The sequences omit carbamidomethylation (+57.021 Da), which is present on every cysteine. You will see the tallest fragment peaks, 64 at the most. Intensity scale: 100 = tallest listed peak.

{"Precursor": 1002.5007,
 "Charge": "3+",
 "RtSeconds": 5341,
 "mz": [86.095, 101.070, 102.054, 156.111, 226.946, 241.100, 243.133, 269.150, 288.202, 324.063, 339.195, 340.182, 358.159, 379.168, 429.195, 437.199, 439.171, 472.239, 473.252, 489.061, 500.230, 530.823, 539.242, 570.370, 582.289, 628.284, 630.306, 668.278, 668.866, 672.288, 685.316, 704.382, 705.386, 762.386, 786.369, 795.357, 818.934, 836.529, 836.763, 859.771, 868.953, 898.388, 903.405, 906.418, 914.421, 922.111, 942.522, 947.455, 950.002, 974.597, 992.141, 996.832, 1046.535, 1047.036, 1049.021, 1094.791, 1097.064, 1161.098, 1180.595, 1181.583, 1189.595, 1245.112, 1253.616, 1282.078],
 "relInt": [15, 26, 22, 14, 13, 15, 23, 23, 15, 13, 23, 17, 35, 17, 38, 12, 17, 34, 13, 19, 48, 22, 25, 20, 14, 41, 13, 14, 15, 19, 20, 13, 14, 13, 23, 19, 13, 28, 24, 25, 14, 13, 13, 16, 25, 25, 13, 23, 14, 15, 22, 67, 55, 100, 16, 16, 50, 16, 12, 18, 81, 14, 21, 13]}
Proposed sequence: IEDAAQGQTPEETLDAFESHPAVAPLIR, very high
Modified residues: none
Monoisotopic mass: 3004.4778 Da
Intensity explained: 59%
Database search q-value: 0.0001
Precursor neutral mass: 3004.480 Da
Residues the ladder does not order: I1-E2, P10-E12, T13-D15, F17-E18, S19-H20, P21-L26, I27-R28
Peaks accounted for: 288.20 [y2 +IR], 836.53 [y8], 530.82 [y10++ +SH], 668.87 [y12++ +FE], 704.38 [y13++ +A], 868.95 [y16++ +TLD], 1046.54 [y19++ +PEE], 1097.06 [y20++ +T], 1161.10 [y21++ +Q], 1189.60 [y22++ +G], 1253.62 [y23++ +Q], 243.13 [b2 +IE], 358.16 [b3 +D], 429.20 [b4 +A], 500.23 [b5 +A], 628.28 [b6 +Q], 685.32 [b7 +G], 914.42 [b9 +QT], 1180.60 [y22-H2O++], 1245.11 [y23-NH3++], 668.28 [b7-NH3], 795.36 [b8-H2O], 472.24 [a5], 996.83 [parent-NH3+++], 86.10 [Imm-L/I], 101.07 [Imm-Q], 102.05 [Imm-E], 1047.04 [y19++ isotope]

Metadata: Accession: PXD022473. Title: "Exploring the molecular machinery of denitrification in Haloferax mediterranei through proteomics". Source species: Haloferax mediterranei ATCC 33500. Experimental condition: strain: R-4 (ATCC 33500); material: membrane fraction (detergent micelles); genotype: wild type; treatment: anaerobic with 50 mM nitrate (denitrifying); time: 6 days anaerobic incubation; medium: 20% salt water with 0.5% yeast extract; extract: Triton X-100 solubilised membrane proteins; method: reversed-phase peptide LC, positive ESI QTOF, Auto MS/MS. Digestion enzyme: trypsin. For these spectra the fragmentation method was CID.